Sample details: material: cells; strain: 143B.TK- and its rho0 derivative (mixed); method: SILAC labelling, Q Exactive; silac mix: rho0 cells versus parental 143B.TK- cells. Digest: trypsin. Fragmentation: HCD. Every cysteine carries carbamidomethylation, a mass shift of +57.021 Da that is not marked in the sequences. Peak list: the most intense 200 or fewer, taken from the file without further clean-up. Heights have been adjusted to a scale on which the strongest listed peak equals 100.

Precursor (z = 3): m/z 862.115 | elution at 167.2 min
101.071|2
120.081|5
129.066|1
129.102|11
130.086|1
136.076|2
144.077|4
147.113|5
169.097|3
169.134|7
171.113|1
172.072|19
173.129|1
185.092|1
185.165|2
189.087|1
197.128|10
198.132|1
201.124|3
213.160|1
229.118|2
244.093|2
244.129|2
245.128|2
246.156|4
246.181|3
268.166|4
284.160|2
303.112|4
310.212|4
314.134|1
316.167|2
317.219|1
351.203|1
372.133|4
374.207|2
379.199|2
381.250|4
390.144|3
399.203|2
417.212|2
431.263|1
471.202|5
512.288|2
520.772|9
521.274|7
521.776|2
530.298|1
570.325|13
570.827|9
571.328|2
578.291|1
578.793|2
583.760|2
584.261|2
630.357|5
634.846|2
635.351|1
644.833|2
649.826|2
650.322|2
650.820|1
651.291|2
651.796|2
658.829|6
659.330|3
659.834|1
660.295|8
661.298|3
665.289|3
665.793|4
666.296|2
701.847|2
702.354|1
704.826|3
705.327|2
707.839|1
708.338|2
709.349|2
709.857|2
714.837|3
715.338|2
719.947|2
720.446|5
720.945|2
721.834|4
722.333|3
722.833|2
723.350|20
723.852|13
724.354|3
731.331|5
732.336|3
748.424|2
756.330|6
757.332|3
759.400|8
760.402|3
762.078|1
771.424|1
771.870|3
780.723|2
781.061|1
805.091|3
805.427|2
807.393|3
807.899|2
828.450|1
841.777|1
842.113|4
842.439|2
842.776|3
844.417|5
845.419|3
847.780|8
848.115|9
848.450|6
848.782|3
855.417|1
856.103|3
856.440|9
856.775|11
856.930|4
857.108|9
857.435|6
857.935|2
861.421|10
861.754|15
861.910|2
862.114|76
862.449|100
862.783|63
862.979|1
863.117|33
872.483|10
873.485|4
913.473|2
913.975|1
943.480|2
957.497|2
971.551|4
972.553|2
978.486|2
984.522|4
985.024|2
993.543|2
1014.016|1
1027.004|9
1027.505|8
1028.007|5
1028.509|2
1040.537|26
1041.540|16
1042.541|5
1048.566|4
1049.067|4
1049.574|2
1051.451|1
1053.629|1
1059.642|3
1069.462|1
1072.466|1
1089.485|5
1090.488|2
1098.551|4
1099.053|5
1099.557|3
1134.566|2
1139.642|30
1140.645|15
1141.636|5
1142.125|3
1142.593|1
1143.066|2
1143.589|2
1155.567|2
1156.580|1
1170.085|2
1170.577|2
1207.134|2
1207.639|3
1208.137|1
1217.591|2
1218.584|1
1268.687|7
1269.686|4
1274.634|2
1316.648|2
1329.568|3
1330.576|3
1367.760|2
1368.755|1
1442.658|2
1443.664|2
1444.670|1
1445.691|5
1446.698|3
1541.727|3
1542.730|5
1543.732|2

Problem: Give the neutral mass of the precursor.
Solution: 2583.323 Da, where the mass equals 3 times (m/z − 1.00728).

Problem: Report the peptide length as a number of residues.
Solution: A total of 23 residues.

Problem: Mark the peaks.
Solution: 147.113 y1 +K, 246.181 y2 +V, 317.219 y3 +A, 431.263 y4 +N, 630.357 y6 +AQ, 759.400 y7 +E, 872.483 y8 +I, 971.551 y9 +V, 1139.642 y11 +PA, 570.325 y11(2+), 1268.687 y12 +E, 634.846 y12(2+), 1367.760 y13 +V, 748.424 y14(2+) +K, 984.522 y18(2+), 1048.566 y19(2+) +K, 1207.134 y22(2+) +MSV, 805.091 y22(3+), 172.072 b1 +[Carbamyl]-Q, 303.112 b2 +M, 390.144 b3 +S, 1089.485 b9, 1217.591 b10 +K, 1316.648 b11 +V, 658.829 b11(2+), 1445.691 b12 +E, 723.350 b12(2+), 771.870 b13(2+) +P, 807.393 b14(2+) +A, 856.930 b15(2+) +V, 913.473 b16(2+) +I, 1134.566 b20(2+), 1170.085 b21(2+) +A, 129.102 y1-H2O, 130.086 y1-NH3, 372.133 b3-H2O, 471.202 b4-H2O, 1072.466 b9-NH3, 649.826 b11-H2O(2+), 650.322 b11-NH3(2+), 714.837 b12-NH3(2+), 144.077 a1, 856.103 precursor-H2O(3+), 856.440 precursor-NH3(3+), 862.114 precursor(3+), 169.097 internal PA, 171.113 internal AV, 185.165 internal VI-CO, 201.124 internal DL-CO, 213.160 internal VI, 229.118 internal DL, 244.129 internal DK, 268.166 internal PAV, 381.250 internal PAVI, 101.071 Imm-Q, 570.827 y11(2+)+i, 571.328 y11(2+)+2i, 635.351 y12(2+)+i, 650.820 b11-NH3(2+)+i, 659.330 b11(2+)+i, 659.834 b11(2+)+2i, 715.338 b12-NH3(2+)+i, 723.852 b12(2+)+i, 724.354 b12(2+)+2i, 760.402 y7+i, 805.427 y22(3+)+i, 807.899 b14(2+)+i, 856.775 precursor-NH3(3+)+i, 857.108 precursor-NH3(3+)+2i, 857.435 b15(2+)+i, 857.935 b15(2+)+2i, 862.449 precursor(3+)+i, 862.783 precursor(3+)+2i, 863.117 precursor(3+)+3i, 873.485 y8+i, 913.975 b16(2+)+i, 972.553 y9+i, 985.024 y18(2+)+i, 1049.067 y19(2+)+i, 1049.574 y19(2+)+2i, 1090.488 b9+i, 1140.645 y11+i, 1170.577 b21(2+)+i, 1207.639 y22(2+)+i, 1208.137 y22(2+)+2i, 1218.584 b10+i, 1269.686 y12+i, 1368.755 y13+i, 1446.698 b12+i

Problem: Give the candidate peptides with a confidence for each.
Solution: [Carbamyl]-QMSVKEDLDKVEPAVIEAQNAVK
Conf.: confident, 99%